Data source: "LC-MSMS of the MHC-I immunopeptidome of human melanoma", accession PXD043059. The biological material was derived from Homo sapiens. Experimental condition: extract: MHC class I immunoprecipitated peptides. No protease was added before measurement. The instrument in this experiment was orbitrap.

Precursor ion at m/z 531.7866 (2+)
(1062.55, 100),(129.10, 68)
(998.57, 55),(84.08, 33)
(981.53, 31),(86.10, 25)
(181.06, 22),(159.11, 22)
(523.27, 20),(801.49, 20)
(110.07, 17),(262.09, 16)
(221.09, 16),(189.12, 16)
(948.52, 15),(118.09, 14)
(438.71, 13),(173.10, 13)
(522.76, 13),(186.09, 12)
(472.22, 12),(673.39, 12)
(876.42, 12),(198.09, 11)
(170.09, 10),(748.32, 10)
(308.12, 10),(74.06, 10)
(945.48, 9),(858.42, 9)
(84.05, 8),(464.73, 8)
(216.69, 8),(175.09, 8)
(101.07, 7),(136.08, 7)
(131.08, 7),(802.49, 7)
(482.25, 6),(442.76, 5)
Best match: NM(ox)KEKINAV
Confidence: almost certain, 99%
Mods: oxidation on M2; Chemical formula: C44H79N13O15S; Cleavages seen: 5 of 8; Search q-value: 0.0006; From protein: Spermatogenesis-associated serine-rich protein 2 (SPATS2, Q86XZ4); Residues: 31-39
What each peak is:
y1 +V 118.09
y2 +A 189.12
y6 673.39
y7 +K 801.49
y8 +M(ox) 948.52
b2 +NM(ox) 262.09
b8 945.48
b2-CH4SO 198.09
b8-NH3^2 464.73
prec-NH3^2 523.27
E-H2O immonium 84.05
K-NH3 immonium 84.08
L/I immonium 86.10